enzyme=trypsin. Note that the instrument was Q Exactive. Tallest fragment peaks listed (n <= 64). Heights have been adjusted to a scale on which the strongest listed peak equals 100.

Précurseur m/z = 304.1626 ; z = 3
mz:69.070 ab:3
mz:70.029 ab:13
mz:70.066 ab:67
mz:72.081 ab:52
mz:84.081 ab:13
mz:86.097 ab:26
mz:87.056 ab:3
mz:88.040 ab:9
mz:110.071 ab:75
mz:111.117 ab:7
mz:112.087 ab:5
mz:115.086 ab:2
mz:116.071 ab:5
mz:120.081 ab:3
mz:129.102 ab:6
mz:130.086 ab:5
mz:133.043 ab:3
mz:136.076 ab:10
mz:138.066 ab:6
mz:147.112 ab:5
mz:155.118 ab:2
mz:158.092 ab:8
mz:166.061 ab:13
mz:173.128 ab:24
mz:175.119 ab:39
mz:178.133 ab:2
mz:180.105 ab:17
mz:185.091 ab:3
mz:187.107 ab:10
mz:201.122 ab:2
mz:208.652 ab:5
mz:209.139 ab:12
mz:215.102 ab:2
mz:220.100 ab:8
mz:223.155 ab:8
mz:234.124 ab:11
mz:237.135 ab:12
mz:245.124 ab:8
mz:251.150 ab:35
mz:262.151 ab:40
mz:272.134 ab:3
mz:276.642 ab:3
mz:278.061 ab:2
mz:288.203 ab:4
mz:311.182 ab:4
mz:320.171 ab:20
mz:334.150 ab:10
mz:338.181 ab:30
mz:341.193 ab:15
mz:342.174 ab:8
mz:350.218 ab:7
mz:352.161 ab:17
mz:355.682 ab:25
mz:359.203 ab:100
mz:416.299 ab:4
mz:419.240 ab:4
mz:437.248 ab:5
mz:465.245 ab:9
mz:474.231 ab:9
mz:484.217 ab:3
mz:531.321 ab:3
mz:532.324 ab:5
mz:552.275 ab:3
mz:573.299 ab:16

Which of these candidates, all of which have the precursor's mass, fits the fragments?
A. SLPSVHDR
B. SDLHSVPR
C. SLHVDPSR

C, sequence SLHVDPSR. The matched b and y ions number 3 for A, 1 for B and 12 for C.

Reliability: high
Annotated peaks:
175.119 y1
262.151 y2
359.203 y3
180.105 y3++
474.231 y4
573.299 y5
355.682 y6++
201.122 b2
338.181 b3
437.248 b4
552.275 b5
276.642 b5++
158.092 y1-NH3
245.124 y2-NH3
341.193 y3-H2O
342.174 y3-NH3
320.171 b3-H2O
419.240 b4-H2O
173.128 a2
185.091 internal PS
187.107 internal VD-CO
209.139 internal HV-CO
215.102 internal VD
223.155 internal LH-CO
237.135 internal HV
251.150 internal LH
350.218 internal LHV
352.161 internal HVD
465.245 internal LHVD
70.066 imm(P)
72.081 imm(V)
86.097 imm(L/I)
88.040 imm(D)
110.071 imm(H)
112.087 imm(R-NH3)